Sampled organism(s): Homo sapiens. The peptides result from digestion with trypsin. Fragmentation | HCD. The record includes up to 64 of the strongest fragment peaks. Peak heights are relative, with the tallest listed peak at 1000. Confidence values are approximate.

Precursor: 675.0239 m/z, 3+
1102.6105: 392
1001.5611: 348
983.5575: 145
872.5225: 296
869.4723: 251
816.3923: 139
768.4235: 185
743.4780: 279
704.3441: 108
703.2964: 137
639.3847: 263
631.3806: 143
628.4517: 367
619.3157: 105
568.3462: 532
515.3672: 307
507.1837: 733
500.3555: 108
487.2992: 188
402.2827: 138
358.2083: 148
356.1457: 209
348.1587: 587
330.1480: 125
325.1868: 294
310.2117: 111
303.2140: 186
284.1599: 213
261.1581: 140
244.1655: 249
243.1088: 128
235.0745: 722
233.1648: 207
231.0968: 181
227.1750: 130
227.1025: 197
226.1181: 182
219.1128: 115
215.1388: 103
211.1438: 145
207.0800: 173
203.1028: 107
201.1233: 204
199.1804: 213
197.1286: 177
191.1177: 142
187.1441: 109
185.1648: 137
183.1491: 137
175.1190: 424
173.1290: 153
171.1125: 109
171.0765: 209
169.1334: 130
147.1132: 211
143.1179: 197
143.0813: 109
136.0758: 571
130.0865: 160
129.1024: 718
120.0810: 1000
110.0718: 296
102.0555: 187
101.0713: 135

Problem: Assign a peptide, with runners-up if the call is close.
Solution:
1) M(ox)SLIFANQTEEDILVRK (0.99)

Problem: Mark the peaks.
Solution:
m/z 147.1132: y1
m/z 303.2140: y2
m/z 402.2827: y3
m/z 515.3672: y4
m/z 628.4517: y5
m/z 743.4780: y6
m/z 872.5225: y7
m/z 1001.5611: y8
m/z 1102.6105: y9
m/z 235.0745: b2
m/z 348.1587: b3
m/z 129.1024: y1-H2O
m/z 130.0865: y1-NH3
m/z 983.5575: y8-H2O
m/z 171.0765: b2-CH4SO
m/z 284.1599: b3-CH4SO
m/z 330.1480: b3-H2O
m/z 207.0800: a2
m/z 101.0713: Q immonium
m/z 102.0555: E immonium
m/z 120.0810: F immonium

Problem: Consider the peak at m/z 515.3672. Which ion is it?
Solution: mz=515.3672; ion=y4; description=the last 4 residues (LVRK), charge 1+